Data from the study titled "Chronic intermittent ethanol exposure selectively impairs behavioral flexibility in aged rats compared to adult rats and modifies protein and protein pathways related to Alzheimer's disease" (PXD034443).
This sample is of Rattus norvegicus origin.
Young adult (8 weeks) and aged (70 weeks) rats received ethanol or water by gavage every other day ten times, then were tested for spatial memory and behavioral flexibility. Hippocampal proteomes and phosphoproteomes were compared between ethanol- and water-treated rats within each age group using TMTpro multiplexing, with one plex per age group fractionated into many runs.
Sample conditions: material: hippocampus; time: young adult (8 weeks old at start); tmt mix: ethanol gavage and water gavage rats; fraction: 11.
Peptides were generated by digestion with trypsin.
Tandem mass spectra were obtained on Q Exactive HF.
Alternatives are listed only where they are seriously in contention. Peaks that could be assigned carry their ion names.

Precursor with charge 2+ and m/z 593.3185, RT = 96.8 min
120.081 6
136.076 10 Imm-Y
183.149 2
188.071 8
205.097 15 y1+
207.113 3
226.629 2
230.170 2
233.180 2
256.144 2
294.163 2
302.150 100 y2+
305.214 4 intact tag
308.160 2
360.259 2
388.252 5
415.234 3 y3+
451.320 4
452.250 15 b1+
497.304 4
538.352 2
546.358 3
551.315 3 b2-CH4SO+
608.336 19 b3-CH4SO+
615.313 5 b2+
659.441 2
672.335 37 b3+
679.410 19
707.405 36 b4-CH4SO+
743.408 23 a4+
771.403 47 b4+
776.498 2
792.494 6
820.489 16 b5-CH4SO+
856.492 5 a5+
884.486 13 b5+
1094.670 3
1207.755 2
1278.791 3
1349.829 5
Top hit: (tmtpro)-M(ox)YGVLPW
Estimated confidence: 0.99
Modifications: a TMTpro tag on the N-terminus and oxidation on M1
Molecular formula: C51[13C]7H85N9[15N]2O13S
Precursor mass error: -0.0 ppm
Explained intensity: 79%
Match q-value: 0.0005
Neutral mass: 1184.622 Da
Specificity: one end was not made by the enzyme
Order not shown by the fragments: none